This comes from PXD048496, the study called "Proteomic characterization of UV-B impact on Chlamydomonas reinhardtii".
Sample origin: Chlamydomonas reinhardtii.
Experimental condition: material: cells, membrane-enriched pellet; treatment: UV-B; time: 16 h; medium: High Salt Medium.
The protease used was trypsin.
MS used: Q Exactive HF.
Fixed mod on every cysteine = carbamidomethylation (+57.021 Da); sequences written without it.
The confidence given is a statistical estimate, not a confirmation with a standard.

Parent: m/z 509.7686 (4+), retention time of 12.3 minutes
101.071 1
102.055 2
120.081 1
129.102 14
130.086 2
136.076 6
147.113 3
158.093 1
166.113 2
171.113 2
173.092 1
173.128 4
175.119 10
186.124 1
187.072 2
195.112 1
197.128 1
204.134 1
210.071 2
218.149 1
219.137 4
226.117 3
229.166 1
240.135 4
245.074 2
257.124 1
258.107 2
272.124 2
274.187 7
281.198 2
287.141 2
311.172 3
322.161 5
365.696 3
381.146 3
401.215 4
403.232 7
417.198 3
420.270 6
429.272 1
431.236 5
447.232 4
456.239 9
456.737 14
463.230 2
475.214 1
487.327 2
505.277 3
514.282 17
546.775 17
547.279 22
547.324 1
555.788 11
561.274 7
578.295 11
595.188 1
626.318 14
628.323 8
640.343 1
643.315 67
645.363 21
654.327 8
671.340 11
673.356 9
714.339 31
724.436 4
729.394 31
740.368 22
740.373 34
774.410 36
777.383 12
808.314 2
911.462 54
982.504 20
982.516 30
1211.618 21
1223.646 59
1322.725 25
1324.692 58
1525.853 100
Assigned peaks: 175.119 is y1+; 274.187 is y2+; 403.232 is y3+; 645.363 is y5+; 774.410 is y6+; 911.462 is y7+; 456.239 is y7++; 982.504 is y8+; 555.788 is y9++; 1223.646 is y10+; 1322.725 is y11+; 643.315 is b6+; 322.161 is b6++; 714.339 is b7+; 158.093 is y1-NH3+; 447.232 is y7-H2O++; 546.775 is y9-H2O++; 547.279 is y9-NH3++; 311.172 is b3-NH3+; 171.113 is int AV; 187.072 is int DA; 272.124 is int AEA; 101.071 is immonium Q; 102.055 is immonium E
Assignment: AKQDAEAVLQAHENKEVR 99%
Formula: C85H142N28O30
Calculated mass: 2035.0447 Da
Error: +0.3 ppm
Bond coverage: 11 of 17
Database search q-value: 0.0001
Source protein: Lysine--tRNA ligase (CHLRE_06g296250v5, A0A2K3DQL0)
Protein positions: 430-447
Neutral mass: 2035.045 Da
Residues the ladder does not order: A1-E6, N14-K15